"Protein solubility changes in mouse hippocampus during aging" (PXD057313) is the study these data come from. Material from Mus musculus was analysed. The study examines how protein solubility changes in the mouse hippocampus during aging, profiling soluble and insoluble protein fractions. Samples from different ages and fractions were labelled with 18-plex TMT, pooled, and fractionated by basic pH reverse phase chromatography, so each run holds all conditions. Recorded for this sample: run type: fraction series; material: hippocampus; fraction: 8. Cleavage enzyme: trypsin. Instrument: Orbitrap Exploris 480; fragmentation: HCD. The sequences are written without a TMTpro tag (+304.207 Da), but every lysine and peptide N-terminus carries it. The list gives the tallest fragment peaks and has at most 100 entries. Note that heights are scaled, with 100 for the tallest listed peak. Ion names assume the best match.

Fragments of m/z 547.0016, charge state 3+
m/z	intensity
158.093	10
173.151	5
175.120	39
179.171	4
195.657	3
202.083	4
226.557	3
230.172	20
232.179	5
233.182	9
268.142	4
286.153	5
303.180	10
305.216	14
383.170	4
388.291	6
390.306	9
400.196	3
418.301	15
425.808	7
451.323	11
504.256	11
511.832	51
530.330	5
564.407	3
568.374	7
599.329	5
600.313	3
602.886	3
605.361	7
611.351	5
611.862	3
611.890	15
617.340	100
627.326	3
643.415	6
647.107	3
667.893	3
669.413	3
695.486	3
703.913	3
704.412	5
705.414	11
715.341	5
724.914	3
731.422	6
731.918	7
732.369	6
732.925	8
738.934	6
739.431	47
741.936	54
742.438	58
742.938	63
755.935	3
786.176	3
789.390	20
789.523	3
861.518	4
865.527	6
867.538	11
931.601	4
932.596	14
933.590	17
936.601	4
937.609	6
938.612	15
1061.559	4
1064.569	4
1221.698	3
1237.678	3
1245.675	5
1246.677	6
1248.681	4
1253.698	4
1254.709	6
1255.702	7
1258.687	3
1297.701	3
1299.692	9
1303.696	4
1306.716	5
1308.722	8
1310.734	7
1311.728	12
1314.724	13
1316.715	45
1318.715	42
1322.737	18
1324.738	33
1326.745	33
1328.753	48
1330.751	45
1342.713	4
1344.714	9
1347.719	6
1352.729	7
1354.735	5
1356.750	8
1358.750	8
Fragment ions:
| m/z | ion |
|---|---|
| 617.34 | y5 |
| 511.83 | b4²⁺ |
| 175.12 | y1 |
| 789.39 | y7 |
| 611.89 | b6²⁺ |
| 418.30 | b1 |
| 305.22 | whole tag |
| 504.26 | y4 |
| 303.18 | y2 |
| 158.09 | y1-NH3 |
| 390.31 | a1 |
| 425.81 | b2²⁺ |
| 605.36 | internal KGD |
| 568.37 | b5²⁺ |
| 732.37 | y6 |
| 286.15 | y2-NH3 |
| 599.33 | y5-H2O |
| 715.34 | y6-NH3 |
| 611.35 | y8²⁺ |
| 1221.70 | y8 |
| 602.89 | b6-H2O²⁺ |
| 400.20 | y3-NH3 |
| 600.31 | y5-NH3 |
Interpretation: IKGDISNQR (0.99)
Chemical formula: C58[13C]14H125N17[15N]4O21; Precursor error: +7.3 ppm; Explained intensity: 28%; Cleavages seen: 8 of 8; Source protein: WASH complex subunit 2 (Washc2, Q6PGL7); Protein positions: 293-301; Measured neutral mass: 1637.983 Da